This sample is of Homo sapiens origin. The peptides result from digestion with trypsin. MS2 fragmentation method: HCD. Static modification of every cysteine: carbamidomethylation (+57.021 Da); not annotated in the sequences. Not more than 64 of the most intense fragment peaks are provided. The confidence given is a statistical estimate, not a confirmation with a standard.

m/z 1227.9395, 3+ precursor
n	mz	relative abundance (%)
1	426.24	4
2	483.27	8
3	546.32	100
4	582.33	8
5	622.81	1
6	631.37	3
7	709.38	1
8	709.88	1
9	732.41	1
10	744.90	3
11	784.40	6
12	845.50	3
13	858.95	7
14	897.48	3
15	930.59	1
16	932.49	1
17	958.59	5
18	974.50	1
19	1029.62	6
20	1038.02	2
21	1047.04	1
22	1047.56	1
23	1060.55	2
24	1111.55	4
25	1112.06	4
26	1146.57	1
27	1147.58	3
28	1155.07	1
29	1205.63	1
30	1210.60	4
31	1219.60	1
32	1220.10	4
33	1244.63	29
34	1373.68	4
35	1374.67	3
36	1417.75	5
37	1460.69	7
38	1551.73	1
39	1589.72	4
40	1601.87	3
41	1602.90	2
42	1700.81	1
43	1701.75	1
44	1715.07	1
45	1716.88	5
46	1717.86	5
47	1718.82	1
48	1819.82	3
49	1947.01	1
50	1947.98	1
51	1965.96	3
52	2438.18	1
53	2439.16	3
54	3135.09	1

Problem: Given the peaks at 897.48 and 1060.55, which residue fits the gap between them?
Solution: Spacing 163.07 -> tyrosine (Y), residue mass 163.06.

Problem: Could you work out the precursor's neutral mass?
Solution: Result 3680.797 Da; calc: (m/z − 1.00728) × 3.

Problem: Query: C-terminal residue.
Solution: Arginine (R)

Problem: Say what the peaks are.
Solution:
ion	m/z
y(4)	426.24
y(5) +G	483.27
y(6) +V	582.33
y(8) +SD	784.40
y(9) +I	897.48
y(10) +Y	1060.55
y(11) +S	1147.58
y(12) +P	1244.63
y(12)(2+)	622.81
y(13) +E	1373.68
y(14) +S	1460.69
y(15) +E	1589.72
b(5)	631.37
b(6) +T	732.41
b(7) +L	845.50
b(8) +L	958.59
b(9) +A	1029.62
b(13)	1417.75
b(13)(2+)	709.38
b(14)(2+) +A	744.90
b(15) +L	1601.87
b(16) +D	1716.88
b(16)(2+)	858.95
b(17)(2+) +F	932.49
b(19)(2+) +TQ	1047.04
b(20)(2+) +E	1111.55
b(21)(2+) +S	1155.07
b(22) +E	2438.18
b(22)(2+)	1219.60
b(18)-H2O	1947.01
b(18)-NH3	1947.98
b(18)-NH3(2+)	974.50
b(19)-H2O(2+)	1038.02
b(21)-NH3(2+)	1146.57
b(22)-H2O(2+)	1210.60
a(8)	930.59
b(13)(2+) isotope	709.88

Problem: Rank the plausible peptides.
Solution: [Gln->pyro-Glu]-QRILHTLLASGEDALDFTQESEPSYISDVGPPGR [near certain]

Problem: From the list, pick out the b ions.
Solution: b5, b6, b7, b8, b9, b13, b14, b15, b16, b17, b19, b20, b21 and b22.

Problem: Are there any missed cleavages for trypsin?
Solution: 1 left uncut: after R2.

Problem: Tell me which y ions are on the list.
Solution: y4, y5, y6, y8, y9, y10, y11, y12, y13, y14 and y15.

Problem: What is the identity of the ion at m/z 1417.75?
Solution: m/z 1417.75 is b(13): the first 13 residues (QRILHTLLASGED), charge 1+.